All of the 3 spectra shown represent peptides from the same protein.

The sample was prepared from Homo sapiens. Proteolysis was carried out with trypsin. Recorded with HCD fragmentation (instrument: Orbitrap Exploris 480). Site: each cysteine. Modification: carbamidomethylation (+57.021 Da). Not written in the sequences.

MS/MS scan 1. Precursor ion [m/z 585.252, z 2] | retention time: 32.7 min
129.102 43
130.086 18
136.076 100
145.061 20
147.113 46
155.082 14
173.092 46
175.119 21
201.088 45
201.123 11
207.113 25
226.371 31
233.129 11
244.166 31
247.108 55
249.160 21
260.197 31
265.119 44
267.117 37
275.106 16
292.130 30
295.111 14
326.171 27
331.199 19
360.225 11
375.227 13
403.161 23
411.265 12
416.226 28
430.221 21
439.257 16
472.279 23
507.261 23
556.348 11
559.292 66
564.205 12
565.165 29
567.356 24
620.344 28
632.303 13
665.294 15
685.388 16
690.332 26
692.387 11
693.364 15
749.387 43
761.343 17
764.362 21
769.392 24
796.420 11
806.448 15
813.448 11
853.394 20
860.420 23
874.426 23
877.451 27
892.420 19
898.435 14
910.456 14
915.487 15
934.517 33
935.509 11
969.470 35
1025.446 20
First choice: GSGDYMPMSPK
Confidence: 99%
Assigned peaks:
129.102 43 y1-18
130.086 18 y1-17
136.076 100 imm(Y)
145.061 20 b2
147.113 46 y1
155.082 14 n/a
173.092 46 n/a
175.119 21 n/a
201.088 45 n/a
201.123 11 n/a
207.113 25 n/a
226.371 31 n/a
233.129 11 n/a
244.166 31 y2
247.108 55 n/a
249.160 21 n/a
260.197 31 n/a
265.119 44 n/a
267.117 37 n/a
275.106 16 n/a
292.130 30 n/a
295.111 14 n/a
326.171 27 n/a
331.199 19 y3
360.225 11 n/a
375.227 13 n/a
403.161 23 n/a
411.265 12 n/a
416.226 28 n/a
430.221 21 n/a
439.257 16 n/a
472.279 23 n/a
507.261 23 n/a
556.348 11 n/a
559.292 66 y5
564.205 12 n/a
565.165 29 n/a
567.356 24 n/a
620.344 28 n/a
632.303 13 n/a
665.294 15 n/a
685.388 16 n/a
690.332 26 y6
692.387 11 n/a
693.364 15 n/a
749.387 43 n/a
761.343 17 n/a
764.362 21 n/a
769.392 24 n/a
796.420 11 n/a
806.448 15 n/a
813.448 11 n/a
853.394 20 y7
860.420 23 n/a
874.426 23 n/a
877.451 27 n/a
892.420 19 n/a
898.435 14 n/a
910.456 14 n/a
915.487 15 n/a
934.517 33 n/a
935.509 11 n/a
969.470 35 n/a
1025.446 20 y9

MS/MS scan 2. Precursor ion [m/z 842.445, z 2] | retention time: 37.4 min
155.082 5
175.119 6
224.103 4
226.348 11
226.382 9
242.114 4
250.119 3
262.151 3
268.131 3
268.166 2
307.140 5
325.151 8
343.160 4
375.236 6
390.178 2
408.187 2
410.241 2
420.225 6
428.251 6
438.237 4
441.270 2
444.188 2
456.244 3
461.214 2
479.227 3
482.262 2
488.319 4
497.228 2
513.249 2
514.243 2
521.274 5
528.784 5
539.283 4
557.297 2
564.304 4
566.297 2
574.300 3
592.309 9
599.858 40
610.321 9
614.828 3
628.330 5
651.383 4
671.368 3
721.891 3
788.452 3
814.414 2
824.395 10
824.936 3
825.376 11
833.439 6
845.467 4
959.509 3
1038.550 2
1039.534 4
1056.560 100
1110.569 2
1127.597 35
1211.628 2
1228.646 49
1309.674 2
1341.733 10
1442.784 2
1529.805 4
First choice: GPSTLTAPNGHYILSR
Confidence: 99%
Assigned peaks:
155.082 5 b2
175.119 6 y1
224.103 4 b3-18
226.348 11 n/a
226.382 9 n/a
242.114 4 b3
250.119 3 n/a
262.151 3 y2
268.131 3 n/a
268.166 2 n/a
307.140 5 n/a
325.151 8 b4-18
343.160 4 b4
375.236 6 y3
390.178 2 n/a
408.187 2 n/a
410.241 2 n/a
420.225 6 n/a
428.251 6 a5
438.237 4 b5-18
441.270 2 n/a
444.188 2 n/a
456.244 3 b5
461.214 2 n/a
479.227 3 n/a
482.262 2 n/a
488.319 4 y4
497.228 2 n/a
513.249 2 n/a
514.243 2 n/a
521.274 5 n/a
528.784 5 y9^2
539.283 4 b6-18
557.297 2 b6
564.304 4 y10^2
566.297 2 n/a
574.300 3 n/a
592.309 9 n/a
599.858 40 n/a
610.321 9 b7-18
614.828 3 y11^2
628.330 5 b7
651.383 4 y5
671.368 3 y12^2
721.891 3 y13^2
788.452 3 y6
814.414 2 n/a
824.395 10 n/a
824.936 3 n/a
825.376 11 n/a
833.439 6 p-18^2
845.467 4 y7
959.509 3 y8
1038.550 2 y9-18
1039.534 4 y9-17
1056.560 100 y9
1110.569 2 y10-17
1127.597 35 y10
1211.628 2 y11-17
1228.646 49 y11
1309.674 2 n/a
1341.733 10 y12
1442.784 2 y13
1529.805 4 y14

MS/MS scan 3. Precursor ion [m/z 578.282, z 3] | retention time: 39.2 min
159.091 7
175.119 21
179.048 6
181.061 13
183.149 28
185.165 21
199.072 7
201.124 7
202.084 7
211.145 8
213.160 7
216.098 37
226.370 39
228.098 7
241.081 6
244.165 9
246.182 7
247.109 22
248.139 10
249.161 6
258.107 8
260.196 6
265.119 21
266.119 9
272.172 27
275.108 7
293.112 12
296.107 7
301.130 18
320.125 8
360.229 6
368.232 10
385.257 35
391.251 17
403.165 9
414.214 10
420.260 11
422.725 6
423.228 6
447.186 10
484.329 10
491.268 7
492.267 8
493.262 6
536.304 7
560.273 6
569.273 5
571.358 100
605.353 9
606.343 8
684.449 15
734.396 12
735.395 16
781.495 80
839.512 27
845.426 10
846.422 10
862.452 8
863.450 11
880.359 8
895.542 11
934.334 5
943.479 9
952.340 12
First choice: SQSSSNCSNPISVPLR
Confidence: 99%
Assigned peaks:
159.091 7 n/a
175.119 21 y1
179.048 6 n/a
181.061 13 n/a
183.149 28 n/a
185.165 21 n/a
199.072 7 b2-17
201.124 7 n/a
202.084 7 n/a
211.145 8 n/a
213.160 7 n/a
216.098 37 b2
226.370 39 n/a
228.098 7 n/a
241.081 6 n/a
244.165 9 n/a
246.182 7 n/a
247.109 22 n/a
248.139 10 n/a
249.161 6 n/a
258.107 8 n/a
260.196 6 n/a
265.119 21 n/a
266.119 9 n/a
272.172 27 n/a
275.108 7 n/a
293.112 12 n/a
296.107 7 n/a
301.130 18 n/a
320.125 8 n/a
360.229 6 n/a
368.232 10 y3-17
385.257 35 y3
391.251 17 y7^2
403.165 9 n/a
414.214 10 n/a
420.260 11 n/a
422.725 6 n/a
423.228 6 n/a
447.186 10 n/a
484.329 10 y4
491.268 7 n/a
492.267 8 n/a
493.262 6 n/a
536.304 7 n/a
560.273 6 n/a
569.273 5 n/a
571.358 100 y5
605.353 9 n/a
606.343 8 n/a
684.449 15 y6
734.396 12 n/a
735.395 16 n/a
781.495 80 y7
839.512 27 n/a
845.426 10 n/a
846.422 10 n/a
862.452 8 n/a
863.450 11 n/a
880.359 8 n/a
895.542 11 y8
934.334 5 b9-18
943.479 9 n/a
952.340 12 b9

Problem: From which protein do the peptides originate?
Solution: Insulin receptor substrate 1 (IRS1, P35568).

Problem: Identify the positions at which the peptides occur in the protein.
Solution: SQSSSNCSNPISVPLR (270-285), GPSTLTAPNGHYILSR (472-487), GSGDYMPMSPK (628-638).

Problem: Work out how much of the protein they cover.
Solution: The peptides include 43 of the 1242 residues of the protein (3%).